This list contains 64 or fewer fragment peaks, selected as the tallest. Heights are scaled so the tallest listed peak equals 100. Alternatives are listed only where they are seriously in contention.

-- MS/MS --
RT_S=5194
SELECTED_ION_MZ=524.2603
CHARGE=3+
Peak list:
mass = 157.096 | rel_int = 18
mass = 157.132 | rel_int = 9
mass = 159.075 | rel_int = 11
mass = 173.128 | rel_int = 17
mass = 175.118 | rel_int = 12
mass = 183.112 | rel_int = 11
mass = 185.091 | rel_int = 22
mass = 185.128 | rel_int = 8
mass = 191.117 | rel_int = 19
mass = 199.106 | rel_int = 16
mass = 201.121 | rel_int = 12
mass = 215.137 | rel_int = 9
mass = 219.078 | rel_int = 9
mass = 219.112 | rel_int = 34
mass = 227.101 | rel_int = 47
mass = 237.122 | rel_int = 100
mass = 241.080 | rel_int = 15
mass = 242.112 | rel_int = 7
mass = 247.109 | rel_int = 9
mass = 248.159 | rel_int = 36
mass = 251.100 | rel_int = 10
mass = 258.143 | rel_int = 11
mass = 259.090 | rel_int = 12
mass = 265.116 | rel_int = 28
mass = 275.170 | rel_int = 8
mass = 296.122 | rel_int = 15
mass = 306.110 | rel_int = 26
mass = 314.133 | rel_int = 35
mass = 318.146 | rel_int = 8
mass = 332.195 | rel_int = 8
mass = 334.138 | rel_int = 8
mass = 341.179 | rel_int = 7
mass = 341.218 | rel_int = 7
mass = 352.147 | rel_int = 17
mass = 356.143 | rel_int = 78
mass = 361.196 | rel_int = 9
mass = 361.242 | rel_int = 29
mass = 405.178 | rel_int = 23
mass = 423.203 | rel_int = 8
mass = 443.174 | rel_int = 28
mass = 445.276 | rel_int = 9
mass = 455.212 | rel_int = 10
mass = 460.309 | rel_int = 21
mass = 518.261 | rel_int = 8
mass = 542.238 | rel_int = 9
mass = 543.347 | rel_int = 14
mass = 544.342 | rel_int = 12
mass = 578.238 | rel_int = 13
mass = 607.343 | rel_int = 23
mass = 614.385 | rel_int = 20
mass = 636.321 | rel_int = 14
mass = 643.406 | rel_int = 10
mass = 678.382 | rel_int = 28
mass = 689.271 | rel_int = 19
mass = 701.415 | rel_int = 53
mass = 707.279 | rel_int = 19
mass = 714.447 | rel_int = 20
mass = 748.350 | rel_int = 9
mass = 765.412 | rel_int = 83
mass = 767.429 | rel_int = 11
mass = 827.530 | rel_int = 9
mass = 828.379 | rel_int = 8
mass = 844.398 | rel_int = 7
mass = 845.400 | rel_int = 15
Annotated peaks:
248.159,y2 +TK
361.242,y3 +L
460.309,y4 +V
607.343,y5 +M[Oxidation]
678.382,y6 +A
765.412,y7 +S
265.116,b2 +TY
352.147,b3 +S
578.238,b5 +PE
707.279,b6 +E
543.347,y5-CH4SO
614.385,y6-CH4SO
701.415,y7-CH4SO
334.138,b3-H2O
689.271,b6-H2O
237.122,a2
258.143,VSA internal
296.122,SPE-H2O internal
306.110,SAM[Oxidation] internal
314.133,SPE internal
318.146,AM[Oxidation]V internal
356.143,PEE internal
405.178,VSAM[Oxidation] internal
443.174,SPEE internal
455.212,PEEV internal
542.238,PEEVS internal
Peptide call: TYSPEEVSAM[Oxidation]VLTK
Chance of being right: 0.99
Chemical formula: C68H111N15O25S
Calculated monoisotopic mass: 1569.7596 Da
Precursor error: -0.4 ppm
Matched intensity: 61%
Backbone bonds with an ion: 10 of 13
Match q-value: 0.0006
Neutral mass: 1569.759 Da
Order taken from the database: T1-Y2, P4-E5, T13-K14

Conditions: The proteins had been digested by trypsin. Fragmentation by HCD; spectra measured on Q Exactive.